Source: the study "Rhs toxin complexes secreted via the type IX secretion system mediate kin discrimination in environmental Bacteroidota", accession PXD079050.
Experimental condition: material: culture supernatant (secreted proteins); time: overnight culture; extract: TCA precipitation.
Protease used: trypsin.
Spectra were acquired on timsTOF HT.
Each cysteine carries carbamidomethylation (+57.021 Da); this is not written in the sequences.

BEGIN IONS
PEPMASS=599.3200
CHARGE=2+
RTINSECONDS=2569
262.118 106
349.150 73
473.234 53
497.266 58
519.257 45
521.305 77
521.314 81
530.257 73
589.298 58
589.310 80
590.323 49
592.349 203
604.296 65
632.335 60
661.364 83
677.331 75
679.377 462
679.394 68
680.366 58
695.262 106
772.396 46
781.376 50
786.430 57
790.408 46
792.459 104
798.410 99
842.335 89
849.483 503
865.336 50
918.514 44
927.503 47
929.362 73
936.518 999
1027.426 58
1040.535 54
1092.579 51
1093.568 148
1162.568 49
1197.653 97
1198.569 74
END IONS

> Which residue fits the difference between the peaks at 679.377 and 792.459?
The gap is 113.082, which matches leucine or isoleucine (L/I), residue mass 113.084.

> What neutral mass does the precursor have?
Taking the proton mass 1.00728 off the m/z and then multiplying by 2 gives 1196.625 Da.

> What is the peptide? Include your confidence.
NFSGLSAGFGIK
Confidence: 0.99
Other possibilities: none found

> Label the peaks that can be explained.
262.118 b2, 349.150 b3, 519.257 b5, 521.305 y5, 592.349 y6, 661.364 y7-H2O, 677.331 b7, 679.377 y7, 792.459 y8, 849.483 y9, 918.514 y10-H2O, 936.518 y10

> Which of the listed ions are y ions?
y5, y6, y7, y8, y9 and y10.

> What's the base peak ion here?
The peak at m/z 936.518 is assigned to y10, which represents the last 10 residues (SGLSAGFGIK), charge 1+.

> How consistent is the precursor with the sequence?
Error +5.4 ppm vs. calculated m/z 599.3168.

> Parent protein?
Penicillin-binding protein (D1632_10505, A0A3M7LD58), residues 285 to 296 (not unique: other genes encoding it, 1).